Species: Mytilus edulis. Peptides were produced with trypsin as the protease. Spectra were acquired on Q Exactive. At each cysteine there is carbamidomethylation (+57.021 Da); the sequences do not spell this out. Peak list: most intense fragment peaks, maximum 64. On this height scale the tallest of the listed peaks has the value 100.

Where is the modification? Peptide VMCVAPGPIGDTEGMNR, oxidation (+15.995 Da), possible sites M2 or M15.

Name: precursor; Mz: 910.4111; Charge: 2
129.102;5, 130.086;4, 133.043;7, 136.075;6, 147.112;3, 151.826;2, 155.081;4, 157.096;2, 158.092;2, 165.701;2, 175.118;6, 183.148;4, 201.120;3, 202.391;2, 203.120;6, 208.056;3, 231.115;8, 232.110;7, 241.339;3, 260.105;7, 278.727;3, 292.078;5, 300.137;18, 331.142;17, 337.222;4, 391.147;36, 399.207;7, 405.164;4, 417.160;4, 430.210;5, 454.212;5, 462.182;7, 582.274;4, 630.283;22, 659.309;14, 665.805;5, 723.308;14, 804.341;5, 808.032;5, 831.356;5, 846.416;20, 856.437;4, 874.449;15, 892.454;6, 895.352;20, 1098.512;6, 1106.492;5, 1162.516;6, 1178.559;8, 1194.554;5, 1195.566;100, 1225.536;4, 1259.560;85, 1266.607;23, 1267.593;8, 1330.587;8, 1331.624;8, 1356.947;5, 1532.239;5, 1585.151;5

Modification site M15, peptide VMCVAPGPIGDTEGM[Oxidation]NR. Agreement with b3 at 391.147, y12++ at 630.283 and y12 at 1259.560 is found for M15 but not for M2.

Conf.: 0.99
Fragment matches: 1195.566 [y12-CH4SO]; 1259.560 [y12]; 391.147 [b3]; 1266.607 [y13-CH4SO]; 630.283 [y12++]; 895.352 [y8]; 331.142 [internal CVA]; 723.308 [y6]; 659.309 [y6-CH4SO]; 231.115 [b2]; 1330.587 [y13]; 133.043 [imm(C(cam))]; 462.182 [internal MCVA]; 1162.516 [y11]; 1098.512 [y11-CH4SO]; 203.120 [a2]; 175.118 [y1]; 665.805 [y13++]; 831.356 [y8-CH4SO]; 158.092 [y1-NH3]